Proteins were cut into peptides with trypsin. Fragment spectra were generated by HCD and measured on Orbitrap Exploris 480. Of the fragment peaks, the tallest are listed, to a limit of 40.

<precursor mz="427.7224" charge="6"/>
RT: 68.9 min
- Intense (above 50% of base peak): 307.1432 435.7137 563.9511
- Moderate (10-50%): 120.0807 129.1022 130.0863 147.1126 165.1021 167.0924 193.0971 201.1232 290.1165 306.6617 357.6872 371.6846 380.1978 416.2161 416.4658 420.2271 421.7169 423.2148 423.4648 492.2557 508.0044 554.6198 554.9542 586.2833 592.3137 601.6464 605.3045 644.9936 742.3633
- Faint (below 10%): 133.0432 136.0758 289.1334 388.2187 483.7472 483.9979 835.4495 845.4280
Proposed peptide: ADRVYHQLMGHRPQLEN[-17.0265]LLC[+57.0215]K 60%; ADRVYHQLMGHRPQ[-17.0265]LENLLC[+57.0215]K 10%; none of these 30%
These differ only in where the modification sits.
Neutral mass: 2560.291 Da
Peak annotations for the first candidate:
- y_1-H2O+, 129.10
- y_1-NH3+, 130.09
- imm. C(cam), 133.04
- imm. Y, 136.08
- y_1+, 147.11
- y_2-H2O+, 289.13
- y_2-NH3+, 290.12
- y_2+, 307.14
- b_6++, 371.68
- y_3+, 420.23
- b_7++, 435.71
- b_8-NH3++, 483.75
- b_8++, 492.26
- b_14+++, 563.95
- b_10++, 586.28
- b_15+++, 601.65
- b_5+, 605.30
- b_6+, 742.36
- b_14++, 845.43